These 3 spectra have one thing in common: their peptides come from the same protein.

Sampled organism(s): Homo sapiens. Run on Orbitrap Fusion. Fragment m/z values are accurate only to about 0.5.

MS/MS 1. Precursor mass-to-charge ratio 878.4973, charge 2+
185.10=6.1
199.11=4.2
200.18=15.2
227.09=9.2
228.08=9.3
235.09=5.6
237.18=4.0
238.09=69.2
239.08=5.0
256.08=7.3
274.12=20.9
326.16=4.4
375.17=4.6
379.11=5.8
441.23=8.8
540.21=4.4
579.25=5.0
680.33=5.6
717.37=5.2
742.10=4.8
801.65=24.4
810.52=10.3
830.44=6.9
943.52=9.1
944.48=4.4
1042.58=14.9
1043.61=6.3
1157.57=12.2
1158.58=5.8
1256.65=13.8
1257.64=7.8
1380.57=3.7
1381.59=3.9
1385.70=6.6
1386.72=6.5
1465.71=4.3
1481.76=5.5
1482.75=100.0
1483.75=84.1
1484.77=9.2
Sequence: K[Label:13C(6)15N(2)]HPEVDVLINFASLR[Label:13C(6)15N(4)] 99%
Annotation: 1482.75 (y13), 1483.75 (y13 13C), 801.65 (y14-H2O(2+)), 274.12 (b2), 1042.58 (y9), 1256.65 (y11), 1157.57 (y10), 810.52 (y14(2+)), 943.52 (y8), 1257.64 (y11 13C), 256.08 (b2-H2O), 830.44 (y7), 1385.70 (y12), 1386.72 (y12 13C), 1043.61 (y9 13C), 185.10 (y1), 1158.58 (y10 13C), 717.37 (y6), 579.25 (y10(2+)), 742.10 (y13(2+)), 944.48 (y8 13C), 1465.71 (y13-NH3)

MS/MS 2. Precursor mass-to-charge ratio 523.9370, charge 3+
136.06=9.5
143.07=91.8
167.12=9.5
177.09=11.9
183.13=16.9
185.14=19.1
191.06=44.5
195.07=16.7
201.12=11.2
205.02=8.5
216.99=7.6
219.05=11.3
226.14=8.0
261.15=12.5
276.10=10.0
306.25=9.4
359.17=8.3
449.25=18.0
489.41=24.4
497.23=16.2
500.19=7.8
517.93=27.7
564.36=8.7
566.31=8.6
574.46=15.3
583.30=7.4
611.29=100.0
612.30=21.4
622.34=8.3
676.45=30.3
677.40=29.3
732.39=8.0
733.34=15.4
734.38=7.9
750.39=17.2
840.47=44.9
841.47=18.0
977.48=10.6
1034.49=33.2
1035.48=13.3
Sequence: SMGFIGHYLDQK[Label:13C(6)15N(2)]R[Label:13C(6)15N(4)] 99%
Annotation: 840.47 (y6), 191.06 (a2), 1034.49 (y8), 676.45 (y11(2+)), 677.40 (y5), 489.41 (y7(2+)), 185.14 (y1), 449.25 (y3), 841.47 (y6 13C), 733.34 (y12-NH3(2+) or y12-H2O(2+)), 574.46 (y9(2+)), 1035.48 (y8 13C), 219.05 (b2), 201.12 (b2-H2O), 977.48 (y7), 276.10 (b3), 136.06 (imm. Y), 167.12 (y1-H2O), 564.36 (y4)

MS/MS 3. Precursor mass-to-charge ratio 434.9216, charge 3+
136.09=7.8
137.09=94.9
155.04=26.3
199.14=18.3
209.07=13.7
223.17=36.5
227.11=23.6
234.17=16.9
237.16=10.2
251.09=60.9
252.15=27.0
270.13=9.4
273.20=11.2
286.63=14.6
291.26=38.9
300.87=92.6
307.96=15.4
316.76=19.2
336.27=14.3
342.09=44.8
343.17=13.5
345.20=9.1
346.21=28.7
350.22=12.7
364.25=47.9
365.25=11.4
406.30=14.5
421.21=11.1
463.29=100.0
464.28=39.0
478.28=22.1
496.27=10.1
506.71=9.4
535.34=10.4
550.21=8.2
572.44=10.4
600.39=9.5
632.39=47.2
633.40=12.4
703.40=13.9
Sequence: HLLVHAPEDK[Label:13C(6)15N(2)]K[Label:13C(6)15N(2)] 99%
Annotation: 463.29 (b4), 137.09 (y1-H2O), 300.87 (b5(2+)), 251.09 (b2), 364.25 (b3), 632.39 (y5), 464.28 (b4 13C), 291.26 (y2), 223.17 (a2), 346.21 (b3-H2O), 155.04 (y1), 316.76 (y5(2+)), 406.30 (y3), 336.27 (a3 or b6(2+)), 703.40 (y6), 633.40 (y5 13C), 365.25 (b3 13C), 273.20 (y2-H2O), 421.21 (y7(2+)), 535.34 (y4), 600.39 (b5), 506.71 (b9(2+))

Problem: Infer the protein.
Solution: ATP-citrate synthase (ACLY, P53396).

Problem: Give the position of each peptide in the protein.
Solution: HLLVHAPEDKK (168-178), KHPEVDVLINFASLR (562-576), SMGFIGHYLDQKR (1066-1078).

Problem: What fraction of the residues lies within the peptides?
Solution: 4% of the sequence (39 out of 1101 residues).